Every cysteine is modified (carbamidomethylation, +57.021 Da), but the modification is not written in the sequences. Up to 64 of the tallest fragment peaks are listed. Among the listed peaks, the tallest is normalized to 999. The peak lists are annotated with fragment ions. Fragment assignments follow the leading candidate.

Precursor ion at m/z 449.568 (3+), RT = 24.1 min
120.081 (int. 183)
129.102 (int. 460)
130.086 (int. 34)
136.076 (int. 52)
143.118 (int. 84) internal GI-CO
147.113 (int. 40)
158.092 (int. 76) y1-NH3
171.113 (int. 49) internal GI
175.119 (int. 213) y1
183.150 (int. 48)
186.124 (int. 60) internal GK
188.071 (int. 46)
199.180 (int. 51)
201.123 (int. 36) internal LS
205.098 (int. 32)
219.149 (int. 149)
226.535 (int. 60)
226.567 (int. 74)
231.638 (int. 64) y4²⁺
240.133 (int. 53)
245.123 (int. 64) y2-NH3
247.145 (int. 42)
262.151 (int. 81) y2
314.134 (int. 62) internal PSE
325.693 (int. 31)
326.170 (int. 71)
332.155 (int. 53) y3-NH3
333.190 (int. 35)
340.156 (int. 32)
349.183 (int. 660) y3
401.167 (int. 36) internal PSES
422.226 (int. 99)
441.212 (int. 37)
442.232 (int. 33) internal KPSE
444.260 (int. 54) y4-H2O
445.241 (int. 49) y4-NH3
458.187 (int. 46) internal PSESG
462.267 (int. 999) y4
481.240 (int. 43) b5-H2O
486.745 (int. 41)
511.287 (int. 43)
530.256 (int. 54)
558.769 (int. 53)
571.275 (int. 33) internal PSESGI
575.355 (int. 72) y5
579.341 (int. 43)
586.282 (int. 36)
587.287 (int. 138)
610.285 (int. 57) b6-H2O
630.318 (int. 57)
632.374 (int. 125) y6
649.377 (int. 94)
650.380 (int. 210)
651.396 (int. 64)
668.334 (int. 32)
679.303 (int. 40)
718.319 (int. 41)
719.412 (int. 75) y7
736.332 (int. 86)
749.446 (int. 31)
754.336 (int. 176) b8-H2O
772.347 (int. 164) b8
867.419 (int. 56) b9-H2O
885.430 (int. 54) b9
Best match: EGKPSESGILSSR (99%)
Elemental formula: C55H95N17O22 | Theoretical neutral mass: 1345.6838 Da | Share of listed intensity explained: 57% | Cleavages seen: 7 of 12 | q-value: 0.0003 | Protein: Polyribonucleotide nucleotidyltransferase (pnp, H9U9Z9) | Observed mass: 1345.682 Da

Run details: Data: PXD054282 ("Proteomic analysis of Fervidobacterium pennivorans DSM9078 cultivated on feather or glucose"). The sample originates from Fervidobacterium pennivorans DSM 9078. Conditions of this sample: strain: DSM 9078; genome: CP003260. enzyme=trypsin. Spectra from Orbitrap Exploris 480.